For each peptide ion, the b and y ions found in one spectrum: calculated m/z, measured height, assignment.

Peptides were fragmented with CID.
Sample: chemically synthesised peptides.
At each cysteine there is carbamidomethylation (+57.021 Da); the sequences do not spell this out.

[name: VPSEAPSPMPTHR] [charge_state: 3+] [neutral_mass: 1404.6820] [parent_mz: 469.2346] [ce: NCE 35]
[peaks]
- 896.418: 12 b9
- 738.372: 4 y6
- 668.325: 27 b7
- 653.814: 18 y12^2
- 641.319: 4 y5
- 616.292: 2 b12^2
- 605.288: 42 y11^2
- 561.772: 3 y10^2
- 510.278: 100 y4
- 497.250: 11 y9^2
- 484.240: 4 b5
- 461.732: 7 y8^2
- 413.203: 8 b4
- 369.689: 43 y6^2
- 321.163: 2 y5^2
- 312.178: 3 y2
- 255.643: 33 y4^2
- 197.128: 6 b2
- 175.119: 2 y1
$$$$

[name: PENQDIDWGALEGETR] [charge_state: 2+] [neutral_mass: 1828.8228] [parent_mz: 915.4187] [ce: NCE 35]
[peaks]
- 1655.718: 2 b15
- 1603.735: 8 y14
- 1554.671: 4 b14
- 1489.692: 5 y13
- 1425.628: 1 b13
- 1368.607: 11 b12
- 1361.633: 22 y12
- 1246.606: 35 y11
- 1239.564: 8 b11
- 1133.522: 86 y10
- 1126.480: 9 b10
- 1055.443: 4 b9
- 1018.495: 100 y9
- 998.421: 15 b8
- 866.892: 5 y15^2
- 832.416: 77 y8
- 812.342: 53 b7
- 802.371: 8 y14^2
- 775.394: 17 y7
- 704.357: 30 y6
- 697.315: 15 b6
- 681.320: 4 y12^2
- 591.273: 21 y5
- 584.231: 25 b5
- 567.265: 7 y10^2
- 469.204: 9 b4
- 462.231: 21 y4
- 405.209: 1 y3
- 341.146: 7 b3
- 276.167: 8 y2
$$$$

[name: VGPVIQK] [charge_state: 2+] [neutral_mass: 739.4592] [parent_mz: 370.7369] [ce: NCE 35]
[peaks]
- 641.398: 15 y6
- 594.361: 5 b6
- 584.377: 27 y5
- 487.324: 2 y4
- 466.302: 2 b5
- 388.255: 4 y3
- 353.218: 6 b4
- 321.203: 4 y6^2
- 292.692: 100 y5^2
- 275.171: 2 y2
- 157.097: 10 b2
- 147.113: 5 y1
$$$$

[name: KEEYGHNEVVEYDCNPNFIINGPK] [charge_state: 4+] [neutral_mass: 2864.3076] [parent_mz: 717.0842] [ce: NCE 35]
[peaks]
- 1169.508: 3 b19^2
- 1113.605: 9 y10
- 1112.966: 4 b18^2
- 1039.431: 10 b17^2
- 999.562: 20 y9
- 982.410: 8 b16^2
- 933.884: 100 b15^2
- 913.078: 2 y23^3
- 902.509: 6 y8
- 890.422: 2 y15^2
- 876.862: 20 b14^2
- 874.724: 2 b22^3
- 855.717: 3 b21^3
- 817.702: 6 b20^3
- 796.847: 24 b13^2
- 788.466: 18 y7
- 780.008: 11 b19^3
- 742.313: 34 b18^3
- 739.333: 13 b12^2
- 693.290: 6 b17^3
- 657.802: 26 b11^2
- 655.276: 5 b16^3
- 641.398: 18 y6
- 637.322: 3 y11^2
- 622.925: 4 b15^3
- 593.280: 12 b10^2
- 584.911: 2 b14^3
- 557.306: 6 y10^2
- 543.746: 11 b9^2
- 531.567: 6 b13^3
- 528.314: 19 y5
- 500.285: 33 y9^2
- 494.212: 3 b8^2
- 493.225: 2 b12^3
- 438.870: 1 b11^3
- 415.230: 4 y4
- 321.203: 1 y6^2
- 301.187: 3 y3
$$$$

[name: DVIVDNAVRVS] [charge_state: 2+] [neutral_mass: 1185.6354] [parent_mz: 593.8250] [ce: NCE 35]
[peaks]
- 1081.600: 2 b10
- 982.532: 37 b9
- 972.547: 5 y9
- 859.463: 14 y8
- 826.430: 12 b8
- 760.395: 15 y7
- 727.362: 7 b7
- 656.325: 3 b6
- 645.368: 4 y6
- 541.304: 59 b10^2
- 536.311: 2 y10^2
- 531.325: 4 y5
- 491.769: 100 b9^2
- 486.777: 11 y9^2
- 460.288: 9 y4
- 427.255: 6 b4
- 361.219: 21 y3
- 328.187: 10 b3
- 215.103: 5 b2
- 205.118: 6 y2
$$$$

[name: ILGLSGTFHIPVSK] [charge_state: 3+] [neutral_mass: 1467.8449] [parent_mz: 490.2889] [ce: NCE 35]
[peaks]
- 678.388: 11 y13^2
- 621.846: 100 y12^2
- 593.335: 1 y11^2
- 536.793: 5 y10^2
- 227.175: 7 b2
$$$$

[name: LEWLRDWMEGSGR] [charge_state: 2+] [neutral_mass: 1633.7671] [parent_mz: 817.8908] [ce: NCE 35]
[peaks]
- 1460.663: 5 b12
- 1403.641: 2 b11
- 1392.648: 1 y11
- 1316.609: 3 b10
- 1259.588: 34 b9
- 1130.545: 10 b8
- 1093.484: 2 y9
- 999.505: 5 b7
- 937.383: 22 y8
- 822.356: 14 y7
- 813.425: 5 b6
- 761.349: 10 y12^2
- 730.835: 3 b12^2
- 702.324: 2 b11^2
- 698.398: 16 b5
- 696.828: 100 y11^2
- 658.808: 2 b10^2
- 636.277: 11 y6
- 630.298: 2 b9^2
- 603.788: 5 y10^2
- 565.776: 1 b8^2
- 547.246: 4 y9^2
- 542.297: 4 b4
- 505.237: 7 y5
- 500.256: 2 b7^2
- 429.213: 6 b3
- 411.682: 2 y7^2
- 376.194: 25 y4
- 319.172: 2 y3
- 243.134: 3 b2
$$$$

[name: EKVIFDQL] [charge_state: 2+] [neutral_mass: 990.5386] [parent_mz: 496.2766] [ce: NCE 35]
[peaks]
- 860.451: 20 b7
- 734.408: 37 y6
- 732.393: 13 b6
- 635.340: 20 y5
- 617.366: 30 b5
- 522.256: 100 y4
- 470.297: 47 b4
- 430.729: 33 b7^2
- 375.187: 53 y3
- 357.213: 13 b3
- 260.160: 20 y2
- 258.145: 7 b2
$$$$

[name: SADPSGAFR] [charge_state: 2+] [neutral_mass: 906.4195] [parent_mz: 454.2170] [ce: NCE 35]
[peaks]
- 749.358: 55 y7
- 733.315: 1 b8
- 634.331: 100 y6
- 586.247: 4 b7
- 537.278: 7 y5
- 515.210: 1 b6
- 450.246: 2 y4
- 410.701: 1 y8^2
- 393.224: 2 y3
- 375.182: 78 y7^2
- 371.156: 2 b4
- 322.187: 6 y2
- 317.669: 45 y6^2
- 274.103: 58 b3
- 175.119: 3 y1
- 159.076: 23 b2
$$$$

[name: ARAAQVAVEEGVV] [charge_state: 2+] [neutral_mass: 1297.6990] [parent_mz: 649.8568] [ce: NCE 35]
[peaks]
- 1082.559: 6 b11
- 1025.537: 4 b10
- 896.495: 5 b9
- 801.435: 1 y8
- 767.452: 16 b8
- 702.367: 2 y7
- 668.384: 4 b7
- 631.330: 9 y6
- 614.338: 1 y12^2
- 597.347: 5 b6
- 591.317: 100 b12^2
- 541.783: 50 b11^2
- 532.261: 10 y5
- 513.272: 2 b10^2
- 498.278: 2 b5
- 403.219: 2 y4
$$$$

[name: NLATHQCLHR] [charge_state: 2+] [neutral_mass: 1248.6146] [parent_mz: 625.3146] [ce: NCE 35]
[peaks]
- 1075.510: 33 b9
- 1022.495: 46 y8
- 951.458: 63 y7
- 938.451: 21 b8
- 850.410: 74 y6
- 825.367: 14 b7
- 713.351: 65 y5
- 665.337: 16 b6
- 585.293: 48 y4
- 568.293: 32 y9^2
- 538.259: 5 b9^2
- 537.278: 16 b5
- 511.751: 100 y8^2
- 476.233: 53 y7^2
- 425.709: 33 y6^2
- 425.262: 12 y3
- 400.219: 10 b4
- 312.178: 20 y2
- 299.171: 19 b3
- 228.134: 21 b2
- 175.119: 1 y1
$$$$

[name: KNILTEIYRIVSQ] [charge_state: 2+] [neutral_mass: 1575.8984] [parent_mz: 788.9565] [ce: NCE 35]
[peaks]
- 1448.811: 25 y12
- 1430.837: 10 b12
- 1343.805: 27 b11
- 1334.768: 20 y11
- 1244.736: 14 b10
- 1221.684: 38 y10
- 1131.652: 12 b9
- 1108.600: 67 y9
- 1007.552: 39 y8
- 975.551: 11 b8
- 878.509: 36 y7
- 812.488: 13 b7
- 765.425: 49 y6
- 724.909: 10 y12^2
- 715.922: 65 b12^2
- 699.404: 11 b6
- 672.406: 100 b11^2
- 667.888: 2 y11^2
- 622.872: 25 b10^2
- 611.346: 2 y10^2
- 602.362: 22 y5
- 570.361: 8 b5
- 566.330: 12 b9^2
- 504.280: 1 y8^2
- 469.313: 12 b4
- 446.261: 2 y4
- 439.758: 2 y7^2
- 356.229: 7 b3
- 333.177: 2 y3
- 243.145: 3 b2
- 234.108: 5 y2
$$$$

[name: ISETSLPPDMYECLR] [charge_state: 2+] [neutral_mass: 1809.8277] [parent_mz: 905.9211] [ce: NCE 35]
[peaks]
- 1380.629: 2 y11
- 1293.597: 5 y10
- 1180.513: 100 y9
- 1083.460: 2 y8
- 871.380: 2 y6
- 741.342: 2 y12^2
- 740.340: 1 y5
- 631.330: 10 b6
- 590.760: 4 y9^2
- 577.276: 2 y4
- 518.246: 3 b5
$$$$